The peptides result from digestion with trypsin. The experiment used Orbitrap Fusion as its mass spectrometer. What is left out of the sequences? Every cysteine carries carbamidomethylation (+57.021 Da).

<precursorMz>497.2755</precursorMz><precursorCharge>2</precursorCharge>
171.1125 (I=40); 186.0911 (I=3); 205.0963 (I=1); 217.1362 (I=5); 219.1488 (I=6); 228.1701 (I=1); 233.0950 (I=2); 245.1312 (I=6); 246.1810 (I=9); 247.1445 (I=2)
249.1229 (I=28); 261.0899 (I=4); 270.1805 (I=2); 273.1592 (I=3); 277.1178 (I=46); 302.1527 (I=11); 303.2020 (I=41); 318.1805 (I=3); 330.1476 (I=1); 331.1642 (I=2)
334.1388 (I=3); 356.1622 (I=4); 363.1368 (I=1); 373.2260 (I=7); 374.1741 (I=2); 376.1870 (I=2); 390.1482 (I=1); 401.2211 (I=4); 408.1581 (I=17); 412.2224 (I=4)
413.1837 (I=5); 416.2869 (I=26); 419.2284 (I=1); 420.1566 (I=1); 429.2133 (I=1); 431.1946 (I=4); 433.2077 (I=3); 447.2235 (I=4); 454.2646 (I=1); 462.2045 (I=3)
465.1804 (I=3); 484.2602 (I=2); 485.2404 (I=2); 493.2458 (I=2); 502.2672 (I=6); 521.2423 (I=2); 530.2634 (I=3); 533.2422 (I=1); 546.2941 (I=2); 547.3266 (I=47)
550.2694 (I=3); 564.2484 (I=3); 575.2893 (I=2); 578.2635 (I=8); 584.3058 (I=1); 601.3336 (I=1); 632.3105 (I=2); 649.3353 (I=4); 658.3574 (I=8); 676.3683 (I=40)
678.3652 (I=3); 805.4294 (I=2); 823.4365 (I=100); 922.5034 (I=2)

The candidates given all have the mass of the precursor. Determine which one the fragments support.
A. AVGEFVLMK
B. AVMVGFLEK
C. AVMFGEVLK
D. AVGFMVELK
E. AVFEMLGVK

Final answer: E, AVFEMLGVK.

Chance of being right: 99%
Fragment matches: b(2) at 171.1125 | ML-CO internal at 217.1362 | VF-CO internal at 219.1488 | y(2)-H2O at 228.1701 | EM-CO internal at 233.0950 | ML internal at 245.1312 | y(2) at 246.1810 | VF internal at 247.1445 | FE-CO internal at 249.1229 | EM internal at 261.0899 | LGV internal at 270.1805 | FE internal at 277.1178 | MLG internal at 302.1527 | y(3) at 303.2020 | b(3) at 318.1805 | EML-H2O internal at 356.1622 | EML internal at 374.1741 | VFE internal at 376.1870 | FEM-H2O internal at 390.1482 | MLGV internal at 401.2211 | FEM internal at 408.1581 | y(7) 2+ at 412.2224 | y(4) at 416.2869 | a(4) at 419.2284 | b(4)-H2O at 429.2133 | EMLG internal at 431.1946 | b(4) at 447.2235 | FEML internal at 521.2423 | y(5) at 547.3266 | a(5) at 550.2694 | b(5) at 578.2635 | y(6)-H2O at 658.3574 | y(6) at 676.3683 | y(7)-H2O at 805.4294 | y(7) at 823.4365 | y(8) at 922.5034